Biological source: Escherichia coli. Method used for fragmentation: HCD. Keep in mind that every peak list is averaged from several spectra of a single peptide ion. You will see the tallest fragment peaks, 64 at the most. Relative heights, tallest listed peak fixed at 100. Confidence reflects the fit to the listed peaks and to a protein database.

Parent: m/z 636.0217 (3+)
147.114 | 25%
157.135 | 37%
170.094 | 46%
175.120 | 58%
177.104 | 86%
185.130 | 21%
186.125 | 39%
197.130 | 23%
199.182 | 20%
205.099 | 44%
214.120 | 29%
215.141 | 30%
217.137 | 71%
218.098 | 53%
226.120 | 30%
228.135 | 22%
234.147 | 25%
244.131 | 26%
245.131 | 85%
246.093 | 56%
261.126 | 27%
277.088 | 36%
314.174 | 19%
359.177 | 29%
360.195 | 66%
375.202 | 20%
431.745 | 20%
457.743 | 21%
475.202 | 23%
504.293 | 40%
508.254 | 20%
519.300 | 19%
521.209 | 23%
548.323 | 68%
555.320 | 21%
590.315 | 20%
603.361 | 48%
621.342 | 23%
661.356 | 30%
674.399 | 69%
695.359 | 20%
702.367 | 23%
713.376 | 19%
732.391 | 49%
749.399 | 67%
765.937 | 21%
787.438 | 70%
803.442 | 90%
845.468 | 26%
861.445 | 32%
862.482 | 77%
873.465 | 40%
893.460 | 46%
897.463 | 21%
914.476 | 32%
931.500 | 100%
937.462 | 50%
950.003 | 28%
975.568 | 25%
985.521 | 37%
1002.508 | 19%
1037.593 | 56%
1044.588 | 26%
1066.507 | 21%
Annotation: 175.120 = y1, 215.141 = a2, 375.202 = b6^2+, 431.745 = b7^2+, 457.743 = y8-NH3^2+, 504.293 = y4, 508.254 = b4, 555.320 = y14^3+, 603.361 = y5, 621.342 = b5, 674.399 = y6, 749.399 = b6, 803.442 = y7, 862.482 = b7, 914.476 = y8-NH3, 931.500 = y8, 975.568 = b8, 1044.588 = y9
Leading candidate: LEHQLQLLQEAVNSKR (0.99)
PTMs: none | Chemical formula: C82H140N26O26 | Monoisotopic mass: 1905.0432 Da | Matched intensity: 32% | Bond coverage: 11 of 15 | From protein: Mechanosensitive channel MscK (mscK, P77338) | Order not fixed by the main ion series: L1-E2, H3-Q4, N13-K15